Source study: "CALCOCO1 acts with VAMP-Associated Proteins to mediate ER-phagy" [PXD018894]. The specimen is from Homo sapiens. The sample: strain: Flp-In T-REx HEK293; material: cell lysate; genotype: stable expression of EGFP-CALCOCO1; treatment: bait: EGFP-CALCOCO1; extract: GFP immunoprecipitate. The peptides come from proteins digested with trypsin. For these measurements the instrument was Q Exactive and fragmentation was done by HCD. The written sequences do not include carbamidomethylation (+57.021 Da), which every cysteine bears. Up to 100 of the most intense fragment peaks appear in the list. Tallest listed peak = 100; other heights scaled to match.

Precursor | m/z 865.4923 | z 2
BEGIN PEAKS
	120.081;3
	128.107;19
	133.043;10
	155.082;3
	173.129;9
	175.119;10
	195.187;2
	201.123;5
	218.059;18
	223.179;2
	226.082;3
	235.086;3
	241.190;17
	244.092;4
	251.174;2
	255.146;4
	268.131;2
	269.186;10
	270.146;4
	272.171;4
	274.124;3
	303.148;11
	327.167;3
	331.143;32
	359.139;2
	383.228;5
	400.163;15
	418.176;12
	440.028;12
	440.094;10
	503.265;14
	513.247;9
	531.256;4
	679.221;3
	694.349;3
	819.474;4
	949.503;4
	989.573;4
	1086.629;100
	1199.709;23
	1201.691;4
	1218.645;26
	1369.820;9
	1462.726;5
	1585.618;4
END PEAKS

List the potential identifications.
SLCGIIPGLSSIFLPR (99%)

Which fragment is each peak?
m/z 120.081: F immonium
m/z 133.043: C(cam) immonium
m/z 155.082: int(PG)
m/z 173.129: a2
m/z 175.119: y1
m/z 201.123: b2
m/z 218.059: int(CG)
m/z 255.146: y2-NH3
m/z 272.171: y2
m/z 274.124: int(LC)
m/z 331.143: int(LCG)
m/z 400.163: b4-H2O
m/z 418.176: b4
m/z 503.265: a5
m/z 513.247: b5-H2O
m/z 531.256: b5
m/z 819.474: y7
m/z 989.573: y9
m/z 1086.629: y10
m/z 1199.709: y11
m/z 1369.820: y13